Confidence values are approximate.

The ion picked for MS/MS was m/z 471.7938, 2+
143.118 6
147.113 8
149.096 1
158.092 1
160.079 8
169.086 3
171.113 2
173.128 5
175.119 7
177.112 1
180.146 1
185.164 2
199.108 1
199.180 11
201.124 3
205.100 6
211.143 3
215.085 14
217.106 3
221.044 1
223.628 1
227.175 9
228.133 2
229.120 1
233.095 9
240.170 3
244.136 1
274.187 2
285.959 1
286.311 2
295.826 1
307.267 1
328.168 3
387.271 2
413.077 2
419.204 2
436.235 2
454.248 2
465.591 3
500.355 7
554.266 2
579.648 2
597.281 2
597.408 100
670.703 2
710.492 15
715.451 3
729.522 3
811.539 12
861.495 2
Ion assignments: {"175.119": "y1", "274.187": "y2", "387.271": "y3", "500.355": "y4", "597.408": "y5", "710.492": "y6", "811.539": "y7", "233.095": "b2", "158.092": "y1-NH3", "215.085": "b2-H2O", "328.168": "b3-H2O", "205.100": "a2", "199.180": "int(LL-CO)", "211.143": "int(IP)", "227.175": "int(LL)"}
Leading candidate: MTIPLLVR 99%
Mods: none | Explained intensity: 71% | Cleavages seen: 7 of 7 | Protein: Lon protease homolog 2, peroxisomal (Lonp2, Q9DBN5) | Location: 213-220 | Organism: Mus musculus | Precursor neutral mass: 941.573 Da

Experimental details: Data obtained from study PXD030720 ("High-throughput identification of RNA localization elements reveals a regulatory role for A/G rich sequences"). Species sampled: Mus musculus. Conditions of this sample: material: RNA pull-down eluate from differentiated neuronal cell lysate; extract: desthiobiotinylated RNA affinity purification. The proteins underwent trypsin digestion. Spectrometer: Q Exactive HF. Fragments with a clear isotope pattern were recalculated as singly charged ions.